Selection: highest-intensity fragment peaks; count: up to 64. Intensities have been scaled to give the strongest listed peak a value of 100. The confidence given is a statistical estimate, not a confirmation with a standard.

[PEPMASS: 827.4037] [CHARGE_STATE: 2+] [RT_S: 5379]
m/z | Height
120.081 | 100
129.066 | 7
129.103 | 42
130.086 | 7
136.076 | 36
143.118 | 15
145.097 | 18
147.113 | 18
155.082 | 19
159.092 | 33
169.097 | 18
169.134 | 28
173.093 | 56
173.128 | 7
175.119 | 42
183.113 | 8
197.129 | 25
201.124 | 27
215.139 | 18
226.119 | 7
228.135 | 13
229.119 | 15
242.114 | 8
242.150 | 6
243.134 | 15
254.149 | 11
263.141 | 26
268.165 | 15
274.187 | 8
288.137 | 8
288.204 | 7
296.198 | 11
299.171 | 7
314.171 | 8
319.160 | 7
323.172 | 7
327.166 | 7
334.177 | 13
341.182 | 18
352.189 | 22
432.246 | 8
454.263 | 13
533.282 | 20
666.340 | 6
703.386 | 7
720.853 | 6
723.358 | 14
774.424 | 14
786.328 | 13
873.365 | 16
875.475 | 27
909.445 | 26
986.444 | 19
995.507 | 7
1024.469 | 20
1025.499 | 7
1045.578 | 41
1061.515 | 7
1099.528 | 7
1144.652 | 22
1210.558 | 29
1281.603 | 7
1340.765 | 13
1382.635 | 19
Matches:
#1 TAVTAWDWGAYLGDK - firm
Modifications: none
Chemical formula: C77H108N18O23
Explained intensity: 34%
From protein: Branched-chain-amino-acid aminotransferase (ilvE, Q1D827)
Species: Myxococcus xanthus
Order not shown by the fragments: T1-A2, A10-Y11, G13-D14
Explained peaks: 129.10: y1-H2O; 130.09: y1-NH3; 136.08: Y immonium; 145.10: a2; 147.11: y1; 155.08: b2-H2O; 159.09: W immonium; 173.09: b2; 254.15: b3-H2O; 319.16: y3; 334.18: YLG internal; 432.25: y4; 666.34: y6; 723.36: y7; 909.45: y8; 1024.47: y9; 1210.56: y10; 1281.60: y11; 1382.64: y12
Likely interfering peptide: IEAPVVGLTAGLPGGFR (2+), giving 175.12: y1; 243.13: b2; 314.17: b3; 533.28: y5; 703.39: y7; 774.42: y8; 875.48: y9; 1045.58: y11; 1144.65: y12; 1340.77: y14

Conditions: Source organism: Myxococcus xanthus DK 1622. The proteins underwent trypsin digestion. For these measurements the instrument was Q Exactive.